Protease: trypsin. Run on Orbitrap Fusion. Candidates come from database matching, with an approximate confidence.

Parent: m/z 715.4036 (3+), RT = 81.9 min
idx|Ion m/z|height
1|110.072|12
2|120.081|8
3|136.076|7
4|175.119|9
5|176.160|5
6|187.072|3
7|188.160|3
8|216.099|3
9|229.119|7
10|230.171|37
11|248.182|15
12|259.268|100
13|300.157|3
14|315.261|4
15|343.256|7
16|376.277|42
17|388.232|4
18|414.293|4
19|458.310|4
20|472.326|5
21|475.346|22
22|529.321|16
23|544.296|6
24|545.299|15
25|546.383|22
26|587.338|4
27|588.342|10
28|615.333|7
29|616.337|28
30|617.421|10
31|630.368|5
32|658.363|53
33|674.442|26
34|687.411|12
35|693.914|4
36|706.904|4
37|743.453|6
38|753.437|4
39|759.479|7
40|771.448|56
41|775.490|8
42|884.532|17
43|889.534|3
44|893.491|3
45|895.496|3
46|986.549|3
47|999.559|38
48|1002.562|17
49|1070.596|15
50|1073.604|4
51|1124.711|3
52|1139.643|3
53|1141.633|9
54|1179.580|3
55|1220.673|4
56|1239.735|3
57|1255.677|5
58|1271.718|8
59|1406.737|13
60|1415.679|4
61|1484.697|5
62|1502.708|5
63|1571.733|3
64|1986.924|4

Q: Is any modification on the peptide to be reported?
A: Yes. Modification(s): a TMT 6/10/11-plex tag on the N-terminus, deamidation on N3 and a TMT 6/10/11-plex tag on K17.

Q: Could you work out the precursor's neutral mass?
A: 2143.189 Da, which is the difference m/z − 1.00728 multiplied by 3.

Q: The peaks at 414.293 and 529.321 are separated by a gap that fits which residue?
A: Measured gap 115.028 versus residue mass 115.027: a match to asparagine (N) with deamidation.

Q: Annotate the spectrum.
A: {"376.277": "y(1) +K(tmt)", "475.346": "y(2) +V", "546.383": "y(3) +A", "617.421": "y(4) +A", "674.442": "y(5) +G", "775.490": "y(6) +T", "889.534": "y(7) +N", "343.256": "b(1) +(tmt)-L", "414.293": "b(2) +A", "529.321": "b(3) +N(deam)", "658.363": "b(4) +E", "771.448": "b(5) +I", "884.532": "b(6) +L", "999.559": "b(7) +D", "1070.596": "b(8) +A", "1141.633": "b(9) +A", "1255.677": "b(10) +N", "986.549": "y(8)-NH3", "753.437": "b(5)-H2O", "315.261": "a(1)", "630.368": "a(4)", "743.453": "a(5)", "187.072": "AN(deam) internal", "216.099": "NT internal", "229.119": "LD internal", "300.157": "LDA internal", "230.171": "tag ion"}

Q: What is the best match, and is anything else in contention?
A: {"(tmt)-LAN(deam)EILDAANNTGAAVK(tmt)": 0.99}

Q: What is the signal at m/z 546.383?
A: m/z 546.383 is identified as y(3), representing the last 3 residues (AVK), charge 1+.

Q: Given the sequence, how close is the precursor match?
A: The computed m/z is 715.4036; the error is therefore 0.0 ppm.

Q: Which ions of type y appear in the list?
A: y1, y2, y3, y4, y5, y6 and y7.